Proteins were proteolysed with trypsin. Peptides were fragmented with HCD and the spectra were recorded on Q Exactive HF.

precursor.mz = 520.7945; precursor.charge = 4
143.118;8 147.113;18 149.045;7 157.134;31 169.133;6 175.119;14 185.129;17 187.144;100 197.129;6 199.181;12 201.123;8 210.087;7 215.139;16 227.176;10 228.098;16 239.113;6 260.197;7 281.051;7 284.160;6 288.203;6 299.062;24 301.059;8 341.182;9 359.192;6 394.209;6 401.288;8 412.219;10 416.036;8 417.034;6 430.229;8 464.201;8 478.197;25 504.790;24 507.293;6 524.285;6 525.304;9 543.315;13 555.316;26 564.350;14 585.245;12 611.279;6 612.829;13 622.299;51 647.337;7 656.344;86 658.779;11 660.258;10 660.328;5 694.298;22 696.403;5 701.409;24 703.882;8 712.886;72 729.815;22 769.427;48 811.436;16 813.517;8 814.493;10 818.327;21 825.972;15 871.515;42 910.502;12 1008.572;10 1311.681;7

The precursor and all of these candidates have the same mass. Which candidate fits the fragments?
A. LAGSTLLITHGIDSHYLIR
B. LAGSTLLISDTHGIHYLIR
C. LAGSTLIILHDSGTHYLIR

The answer is B. Series b and y, matched ions: 13 for A, 19 for B and 13 for C.

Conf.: very high, 99%
Marked peaks: 175.119: y1; 288.203: y2; 401.288: y3; 564.350: y4; 701.409: y5; 814.493: y6; 871.515: y7; 1008.572: y8; 504.790: y8++; 555.316: y9++; 612.829: y10++; 1311.681: y11; 656.344: y11++; 712.886: y12++; 769.427: y13++; 825.972: y14++; 185.129: b2; 430.229: b5; 543.315: b6; 647.337: y11-H2O++; 703.882: y12-H2O++; 412.219: b5-H2O; 525.304: b6-H2O; 157.134: a2; 187.144: int. TL-CO; 197.129: int. TL-H2O; 199.181: int. LL-CO; 201.123: int. IS; 215.139: int. TL; 227.176: int. LL; 239.113: int. TH; 359.192: int. GSTL